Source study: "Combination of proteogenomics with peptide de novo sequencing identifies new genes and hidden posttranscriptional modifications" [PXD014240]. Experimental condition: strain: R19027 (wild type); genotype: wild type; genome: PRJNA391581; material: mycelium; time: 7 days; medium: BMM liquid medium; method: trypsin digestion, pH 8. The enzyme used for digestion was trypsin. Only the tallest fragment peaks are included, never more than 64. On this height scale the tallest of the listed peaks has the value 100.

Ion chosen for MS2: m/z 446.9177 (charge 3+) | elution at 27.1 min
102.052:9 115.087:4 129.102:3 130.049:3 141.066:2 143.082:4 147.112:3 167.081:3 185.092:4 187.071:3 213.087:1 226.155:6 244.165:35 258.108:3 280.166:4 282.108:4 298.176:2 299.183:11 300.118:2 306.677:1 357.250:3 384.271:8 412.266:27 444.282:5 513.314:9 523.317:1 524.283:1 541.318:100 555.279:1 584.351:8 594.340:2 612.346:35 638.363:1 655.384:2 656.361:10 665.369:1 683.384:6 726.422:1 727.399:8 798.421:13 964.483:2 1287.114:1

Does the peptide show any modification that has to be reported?
No reportable modification.

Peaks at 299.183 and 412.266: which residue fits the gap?
The gap equals 113.083 and corresponds to leucine or isoleucine (L/I), which has a residue mass of 113.084.

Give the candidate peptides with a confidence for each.
RAALEAADPSLPK - high, 99%

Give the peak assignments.
115.087 → int(AA-CO)
129.102 → y1-H2O
143.082 → int(AA)
147.112 → y1
167.081 → int(PS-H2O)
185.092 → int(PS)
187.071 → int(AD)
213.087 → int(DP)
226.155 → y2-H2O
244.165 → y2
258.108 → int(AAD)
280.166 → int(PSL-H2O)
282.108 → int(DPS-H2O)
298.176 → int(PSL)
299.183 → b3
300.118 → int(DPS)
306.677 → b6++
357.250 → y3
384.271 → a4
412.266 → b4
444.282 → y4
524.283 → b5-NH3
584.351 → a6
594.340 → b6-H2O
612.346 → b6
655.384 → a7
656.361 → y6
665.369 → b7-H2O
683.384 → b7
727.399 → y7
964.483 → b10-H2O